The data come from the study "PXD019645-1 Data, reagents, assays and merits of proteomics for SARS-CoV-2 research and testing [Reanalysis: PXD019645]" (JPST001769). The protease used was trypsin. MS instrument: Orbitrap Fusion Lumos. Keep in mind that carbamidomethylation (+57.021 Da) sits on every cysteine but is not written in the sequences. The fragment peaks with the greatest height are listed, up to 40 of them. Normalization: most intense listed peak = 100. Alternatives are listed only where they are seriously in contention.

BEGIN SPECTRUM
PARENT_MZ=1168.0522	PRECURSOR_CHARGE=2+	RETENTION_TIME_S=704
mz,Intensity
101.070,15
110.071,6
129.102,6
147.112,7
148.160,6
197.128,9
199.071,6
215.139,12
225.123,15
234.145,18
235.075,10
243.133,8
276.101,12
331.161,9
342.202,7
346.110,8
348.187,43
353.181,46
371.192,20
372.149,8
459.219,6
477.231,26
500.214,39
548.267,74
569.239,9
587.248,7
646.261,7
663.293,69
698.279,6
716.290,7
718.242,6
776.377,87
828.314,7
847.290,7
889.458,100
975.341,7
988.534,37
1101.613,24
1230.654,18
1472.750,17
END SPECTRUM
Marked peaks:
147.112,y1 +K
234.145,y2 +S
348.187,y3 +N
477.231,y4 +E
548.267,y5 +A
663.293,y6 +D
776.377,y7 +L
889.458,y8 +I
988.534,y9 +V
1101.613,y10 +L
1230.654,y11 +E
1472.750,y13 +NQ
243.133,b2 +EL
371.192,b3 +Q
129.102,y1-H2O
331.161,y3-NH3
459.219,y4-H2O
646.261,y6-NH3
225.123,b2-H2O
353.181,b3-H2O
500.214,b4-H2O
587.248,b5-H2O
716.290,b6-H2O
215.139,a2
235.075,internal M[Oxidation]S
276.101,internal QM[Oxidation]
342.202,internal ELV
372.149,internal ENQ
101.070,imm. Q
Shortlist:
  ELQM[Oxidation]SEENQELVILDAENSK, secure
Molecular formula: C96H159N25O40S; Calculated mass: 2334.0897 Da; Precursor error: +0.1 ppm; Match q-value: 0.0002